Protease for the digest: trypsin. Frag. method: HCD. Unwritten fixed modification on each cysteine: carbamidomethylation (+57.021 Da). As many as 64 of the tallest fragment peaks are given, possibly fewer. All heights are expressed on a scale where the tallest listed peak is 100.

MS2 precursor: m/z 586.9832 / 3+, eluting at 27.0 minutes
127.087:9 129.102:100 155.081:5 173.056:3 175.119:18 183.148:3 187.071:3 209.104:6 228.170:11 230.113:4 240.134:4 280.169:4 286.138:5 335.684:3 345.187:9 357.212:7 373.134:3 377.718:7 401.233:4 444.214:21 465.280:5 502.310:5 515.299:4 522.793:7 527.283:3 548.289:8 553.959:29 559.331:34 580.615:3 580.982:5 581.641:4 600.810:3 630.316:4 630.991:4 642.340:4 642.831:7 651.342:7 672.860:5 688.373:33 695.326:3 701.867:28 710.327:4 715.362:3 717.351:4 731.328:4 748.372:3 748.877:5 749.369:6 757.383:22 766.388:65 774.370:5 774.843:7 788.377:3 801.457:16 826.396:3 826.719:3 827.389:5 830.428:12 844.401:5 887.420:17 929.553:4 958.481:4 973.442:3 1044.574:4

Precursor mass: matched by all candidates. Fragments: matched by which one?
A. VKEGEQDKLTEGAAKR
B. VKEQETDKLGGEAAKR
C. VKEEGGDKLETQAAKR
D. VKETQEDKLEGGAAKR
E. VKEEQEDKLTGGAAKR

D; VKETQEDKLEGGAAKR. Per candidate, the matched b and y ions number 7 for A, 15 for B, 6 for C, 20 for D and 10 for E.

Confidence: near certain
Marked peaks: 175.119: y(1), 502.310: y(5), 559.331: y(6), 280.169: y(6)²⁺, 688.373: y(7), 801.457: y(8), 401.233: y(8)²⁺, 929.553: y(9), 465.280: y(9)²⁺, 1044.574: y(10), 522.793: y(10)²⁺, 651.342: y(12)²⁺, 701.867: y(13)²⁺, 766.388: y(14)²⁺, 830.428: y(15)²⁺, 553.959: y(15)³⁺, 228.170: b(2), 357.212: b(3), 715.362: b(6), 958.481: b(8), 600.810: b(10)²⁺, 335.684: y(7)-H2O²⁺, 642.340: y(12)-H2O²⁺, 642.831: y(12)-NH3²⁺, 757.383: y(14)-H2O²⁺, 527.283: b(9)-H2O²⁺, 580.982: precursor-H2O³⁺, 187.071: int. EG, 230.113: int. TQ, 373.134: int. QED